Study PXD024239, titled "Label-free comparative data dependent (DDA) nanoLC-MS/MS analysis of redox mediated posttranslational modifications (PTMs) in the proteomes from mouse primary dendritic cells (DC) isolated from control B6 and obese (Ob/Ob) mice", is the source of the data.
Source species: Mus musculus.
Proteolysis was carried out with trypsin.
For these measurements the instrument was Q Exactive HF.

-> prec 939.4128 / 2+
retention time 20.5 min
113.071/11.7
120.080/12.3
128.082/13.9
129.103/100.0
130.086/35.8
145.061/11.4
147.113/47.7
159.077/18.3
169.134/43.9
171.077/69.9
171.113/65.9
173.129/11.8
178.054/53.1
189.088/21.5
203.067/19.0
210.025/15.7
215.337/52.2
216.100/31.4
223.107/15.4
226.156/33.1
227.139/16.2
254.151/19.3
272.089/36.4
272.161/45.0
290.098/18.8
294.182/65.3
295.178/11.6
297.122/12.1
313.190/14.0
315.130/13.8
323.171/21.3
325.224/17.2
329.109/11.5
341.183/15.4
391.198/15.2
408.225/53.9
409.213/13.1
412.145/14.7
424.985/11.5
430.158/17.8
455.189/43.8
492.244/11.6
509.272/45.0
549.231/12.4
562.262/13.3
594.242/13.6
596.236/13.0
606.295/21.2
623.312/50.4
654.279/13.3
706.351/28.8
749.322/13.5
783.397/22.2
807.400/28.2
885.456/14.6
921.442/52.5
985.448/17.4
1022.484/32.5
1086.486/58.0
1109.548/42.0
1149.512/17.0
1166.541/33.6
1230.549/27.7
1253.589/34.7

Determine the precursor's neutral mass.
1876.811 Da, found by subtracting 1.00728 from the m/z and multiplying the difference by 2.

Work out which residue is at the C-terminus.
K (lysine).

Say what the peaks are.
120.080  imm F
129.103  y1-18
130.086  y1-17
147.113  y1
171.113  b2
254.151  b3-18
272.089  SSD-18 internal
272.161  b3
290.098  SSD internal
294.182  y2
341.183  b4-18
391.198  y3-17
408.225  y3
492.244  y4-17
509.272  y4
606.295  y5-17
623.312  y5
706.351  y6-64
807.400  y7-64
921.442  y8-64
985.448  y8
1086.486  y9
1166.541  y11-64
1230.549  y11

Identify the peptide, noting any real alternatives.
LGTSSDSGSTNTM(ox)NTNFK
Confidence: 99%

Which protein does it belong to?
Nuclear pore complex protein Nup153 (Nup153, E9Q3G8), residues 923 to 940.

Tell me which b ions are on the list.
b2 and b3.

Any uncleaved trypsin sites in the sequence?
No site was missed.

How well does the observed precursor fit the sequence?
Theoretical m/z = 939.4127, thus error = +0.1 ppm.